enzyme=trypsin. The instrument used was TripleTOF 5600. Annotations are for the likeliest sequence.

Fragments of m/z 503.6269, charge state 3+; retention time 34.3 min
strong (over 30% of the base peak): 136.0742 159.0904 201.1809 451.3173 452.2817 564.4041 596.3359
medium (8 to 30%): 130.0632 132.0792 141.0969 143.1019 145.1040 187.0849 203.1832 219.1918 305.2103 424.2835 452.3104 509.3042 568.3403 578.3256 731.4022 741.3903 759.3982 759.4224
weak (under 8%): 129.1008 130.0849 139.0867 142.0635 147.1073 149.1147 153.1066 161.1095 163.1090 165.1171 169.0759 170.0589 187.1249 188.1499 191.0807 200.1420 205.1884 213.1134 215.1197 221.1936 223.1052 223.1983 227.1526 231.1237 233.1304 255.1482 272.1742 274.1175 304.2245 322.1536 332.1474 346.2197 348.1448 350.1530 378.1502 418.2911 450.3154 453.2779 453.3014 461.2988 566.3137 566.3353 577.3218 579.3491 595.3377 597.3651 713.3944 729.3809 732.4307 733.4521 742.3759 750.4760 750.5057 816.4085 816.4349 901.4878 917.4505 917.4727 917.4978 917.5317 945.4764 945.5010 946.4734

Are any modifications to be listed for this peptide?
Yes, it bears an iTRAQ 8-plex tag on the N-terminus and an iTRAQ 8-plex tag on K7.

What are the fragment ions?
136.0742 → imm(Y)
159.0904 → imm(W)
305.2103 → cleaved tag
322.1536 → internal YW-CO
350.1530 → internal YW
424.2835 → a1
451.3173 → y1
452.2817 → b1
509.3042 → b2
564.4041 → y2
568.3403 → a3
578.3256 → b3-H2O
596.3359 → b3
731.4022 → a4
733.4521 → y3-NH3
741.3903 → b4-H2O
750.4760 → y3
759.3982 → b4
945.4764 → b5
946.4734 → b5 iso1

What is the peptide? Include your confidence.
(itraq8)-FGSYWIK(itraq8)
Estimated confidence: 99%
Not ruled out: none found

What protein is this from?
monodehydroascorbate reductase (NADH) (Ahy_A04g018034, A0A445DCP8), residues 381 to 387; the same sequence is also encoded elsewhere (other genes: 2).